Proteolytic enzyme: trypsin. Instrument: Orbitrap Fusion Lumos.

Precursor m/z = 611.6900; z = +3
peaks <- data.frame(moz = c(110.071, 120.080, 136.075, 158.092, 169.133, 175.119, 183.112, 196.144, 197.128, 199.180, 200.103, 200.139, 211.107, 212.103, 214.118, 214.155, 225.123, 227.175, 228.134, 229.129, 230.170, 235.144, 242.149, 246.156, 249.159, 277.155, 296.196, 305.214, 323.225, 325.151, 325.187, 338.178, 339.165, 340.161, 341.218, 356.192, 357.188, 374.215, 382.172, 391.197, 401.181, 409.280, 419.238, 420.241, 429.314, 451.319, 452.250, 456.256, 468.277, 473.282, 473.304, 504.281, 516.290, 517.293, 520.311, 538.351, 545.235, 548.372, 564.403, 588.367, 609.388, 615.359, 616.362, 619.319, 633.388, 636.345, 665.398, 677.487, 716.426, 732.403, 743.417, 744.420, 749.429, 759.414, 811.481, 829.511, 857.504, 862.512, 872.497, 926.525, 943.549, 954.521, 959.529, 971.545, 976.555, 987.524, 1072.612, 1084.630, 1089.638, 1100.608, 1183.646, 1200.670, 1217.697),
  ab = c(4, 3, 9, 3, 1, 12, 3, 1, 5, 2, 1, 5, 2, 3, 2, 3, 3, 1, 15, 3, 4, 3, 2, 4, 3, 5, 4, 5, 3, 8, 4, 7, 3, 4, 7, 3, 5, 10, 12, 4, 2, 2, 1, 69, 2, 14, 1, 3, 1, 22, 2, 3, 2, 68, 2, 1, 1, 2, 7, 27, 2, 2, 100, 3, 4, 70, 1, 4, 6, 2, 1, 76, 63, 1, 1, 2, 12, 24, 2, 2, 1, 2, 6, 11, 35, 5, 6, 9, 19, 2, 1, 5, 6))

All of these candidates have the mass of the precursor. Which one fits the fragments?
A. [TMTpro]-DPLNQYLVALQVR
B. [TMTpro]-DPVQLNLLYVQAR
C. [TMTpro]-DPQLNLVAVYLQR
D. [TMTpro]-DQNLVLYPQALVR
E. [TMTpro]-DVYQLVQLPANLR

Candidate B: [TMTpro]-DPVQLNLLYVQAR.

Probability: 0.99
Identified fragments: 616.36 (b_3), 744.42 (b_4), 636.35 (y_5), 420.24 (b_1), 517.29 (b_2), 749.43 (y_6), 976.56 (y_8), 588.37 (a_3), 862.51 (y_7), 473.28 (y_4), 1089.64 (y_9), 228.13 (internal VQ), 857.50 (b_5), 175.12 (y_1), 971.55 (b_6), 374.22 (y_3), 1084.63 (b_7), 136.08 (Imm-Y), 341.22 (internal VQL), 959.53 (y_8-NH3), 716.43 (a_4), 1217.70 (y_10), 1072.61 (y_9-NH3), 277.16 (internal LY), 357.19 (y_3-NH3), 1200.67 (y_10-NH3), 200.14 (internal VQ-CO), 197.13 (internal PV), 305.21 (whole tag), 391.20 (internal YVQ), 246.16 (y_2), 325.19 (internal PVQ), 158.09 (y_1-NH3), 249.16 (internal LY-CO), 356.19 (internal QLN), 619.32 (y_5-NH3), 229.13 (y_2-NH3), 504.28 (internal NLLY), 456.26 (y_4-NH3), 214.16 (internal QL-CO), 242.15 (internal QL), 954.52 (b_6-NH3), 732.40 (y_6-NH3), 829.51 (a_5), 199.18 (internal LL-CO), 169.13 (internal PV-CO), 227.18 (internal LL), 200.10 (internal QA), 943.55 (a_6), 665.40 (internal PVQLNL)